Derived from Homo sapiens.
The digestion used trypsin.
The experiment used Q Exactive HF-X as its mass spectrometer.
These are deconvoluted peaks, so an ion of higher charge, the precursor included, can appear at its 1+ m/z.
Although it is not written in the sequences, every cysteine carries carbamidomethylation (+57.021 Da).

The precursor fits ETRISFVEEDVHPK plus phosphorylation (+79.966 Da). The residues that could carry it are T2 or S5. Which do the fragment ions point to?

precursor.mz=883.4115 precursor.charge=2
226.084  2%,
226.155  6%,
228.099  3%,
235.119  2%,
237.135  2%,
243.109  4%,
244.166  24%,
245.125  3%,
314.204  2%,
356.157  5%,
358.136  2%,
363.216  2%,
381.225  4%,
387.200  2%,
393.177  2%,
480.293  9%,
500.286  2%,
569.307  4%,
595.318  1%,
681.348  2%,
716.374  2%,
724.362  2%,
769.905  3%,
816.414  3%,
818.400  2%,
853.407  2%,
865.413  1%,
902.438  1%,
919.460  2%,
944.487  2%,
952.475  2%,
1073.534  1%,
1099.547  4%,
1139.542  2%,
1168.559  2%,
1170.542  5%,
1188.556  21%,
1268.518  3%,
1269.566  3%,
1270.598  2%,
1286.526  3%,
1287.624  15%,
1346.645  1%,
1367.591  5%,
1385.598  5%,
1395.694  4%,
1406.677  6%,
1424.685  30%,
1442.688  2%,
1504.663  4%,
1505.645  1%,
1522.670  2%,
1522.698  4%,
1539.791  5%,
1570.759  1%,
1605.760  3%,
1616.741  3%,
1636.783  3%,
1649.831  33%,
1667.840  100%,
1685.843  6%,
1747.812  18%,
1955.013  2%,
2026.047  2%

The evidence from b3 at 387.200 and b4 at 500.286 fits S5 and not T2. The answer is S5, corresponding to ETRIS[Phospho]FVEEDVHPK.

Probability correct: 99%
Labelled peaks:
y2-18	226.155
y2	244.166
y3-18	363.216
y3	381.225
b3	387.200
y4	480.293
b4	500.286
b5-98	569.307
y5	595.318
b6-98	716.374
y6	724.362
y13-98^2	769.905
y7	853.407
b8-98	944.487
y8	952.475
b9-98	1073.534
y9	1099.547
y10-98	1168.559
b10-98	1188.556
b10-18	1268.518
b10	1286.526
b11-98	1287.624
b11-18	1367.591
b11	1385.598
b12-98	1424.685
b12-18	1504.663
b12-17	1505.645
b12	1522.670
y13	1636.783